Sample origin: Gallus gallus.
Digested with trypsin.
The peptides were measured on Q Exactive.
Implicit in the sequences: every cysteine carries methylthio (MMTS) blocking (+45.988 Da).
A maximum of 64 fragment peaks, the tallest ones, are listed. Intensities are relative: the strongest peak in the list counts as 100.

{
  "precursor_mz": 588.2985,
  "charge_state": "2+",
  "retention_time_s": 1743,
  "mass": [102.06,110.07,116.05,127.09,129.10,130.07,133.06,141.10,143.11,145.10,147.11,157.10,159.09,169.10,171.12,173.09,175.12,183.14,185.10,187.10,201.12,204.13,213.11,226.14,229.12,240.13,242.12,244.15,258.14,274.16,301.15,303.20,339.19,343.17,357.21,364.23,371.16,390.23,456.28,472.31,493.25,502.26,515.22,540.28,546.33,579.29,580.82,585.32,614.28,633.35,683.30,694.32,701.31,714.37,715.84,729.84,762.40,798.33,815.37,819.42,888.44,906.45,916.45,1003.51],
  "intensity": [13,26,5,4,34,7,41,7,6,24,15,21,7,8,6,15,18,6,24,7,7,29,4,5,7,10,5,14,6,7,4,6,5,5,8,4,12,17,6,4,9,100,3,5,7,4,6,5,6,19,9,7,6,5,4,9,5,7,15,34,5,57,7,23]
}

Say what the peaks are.
147.11 y1 +K, 204.13 y2 +G, 303.20 y3 +V, 390.23 y4 +S, 546.33 y6 +GV, 633.35 y7 +S, 762.40 y8 +E, 819.42 y9 +G, 906.45 y10 +S, 1003.51 y11 +P, 502.26 y11²⁺, 173.09 b2 +AT, 129.10 y1-H2O, 888.44 y10-H2O, 493.25 y11-H2O²⁺, 145.10 a2, 579.29 prec-H2O²⁺, 371.16 internal-PSGE, 102.06 E immonium

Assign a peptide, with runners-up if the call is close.
* ATPSGESGVSVGK (secure)

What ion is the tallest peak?
Peak m/z 502.26 -> y11²⁺: the last 11 residues (PSGESGVSVGK), charge 2+.

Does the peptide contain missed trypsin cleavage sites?
No, none.

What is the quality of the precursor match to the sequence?
Calculation gives m/z 588.2988, hence an error of -0.5 ppm.